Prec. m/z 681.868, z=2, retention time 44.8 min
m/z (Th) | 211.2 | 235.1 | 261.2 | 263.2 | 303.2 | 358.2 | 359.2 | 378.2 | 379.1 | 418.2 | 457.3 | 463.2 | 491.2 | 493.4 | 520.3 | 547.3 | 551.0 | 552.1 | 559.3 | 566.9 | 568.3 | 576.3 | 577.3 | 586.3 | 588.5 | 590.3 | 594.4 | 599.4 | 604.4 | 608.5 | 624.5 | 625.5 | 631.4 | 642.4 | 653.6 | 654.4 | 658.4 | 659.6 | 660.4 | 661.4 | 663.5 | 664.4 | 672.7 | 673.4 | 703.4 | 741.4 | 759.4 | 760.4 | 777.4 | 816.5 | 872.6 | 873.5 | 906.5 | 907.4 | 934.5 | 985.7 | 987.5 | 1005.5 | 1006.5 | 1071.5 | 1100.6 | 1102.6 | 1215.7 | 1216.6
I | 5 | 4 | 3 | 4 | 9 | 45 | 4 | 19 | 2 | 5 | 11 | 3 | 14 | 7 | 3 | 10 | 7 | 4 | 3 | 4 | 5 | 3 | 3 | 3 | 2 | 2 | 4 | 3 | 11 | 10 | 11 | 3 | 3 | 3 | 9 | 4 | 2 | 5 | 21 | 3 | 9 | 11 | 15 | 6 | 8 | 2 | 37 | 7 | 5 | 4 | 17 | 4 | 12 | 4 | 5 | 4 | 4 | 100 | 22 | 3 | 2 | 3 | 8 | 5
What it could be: {"YKIDGSLEVPLE": 0.99}
PTMs: none
Elemental formula: C62H99N13O21
Calculated monoisotopic mass: 1361.7078 Da
Bonds covered: 9 of 11
Cleavage: one end was not made by the enzyme
Stretches of unproven order: Y1-K2, I3-D4
Ions assigned:
y2 261.2
y3 358.2
y3 isotope 359.2
y4 457.3
b4 520.3
b5-H2O 559.3
y5-H2O 568.3
b5 577.3
y5 586.3
b11²⁺ 608.5
b6 664.4
p-H2O²⁺ 672.7
b7-H2O 759.4
b7 777.4
b8 906.5
b8 isotope 907.4
b9-H2O 987.5
b9 1005.5
b9 isotope 1006.5
y10 1071.5
b10 1102.6
b11 1215.7
b11 isotope 1216.6

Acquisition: Conditions of this sample: run type: standard; material: synthetic tryptic peptide pool. Acquired on Orbitrap Fusion ETD with CID. The fragment scans are low resolution (about ±0.5 m/z). No biological sample was used; the peptides were synthesised.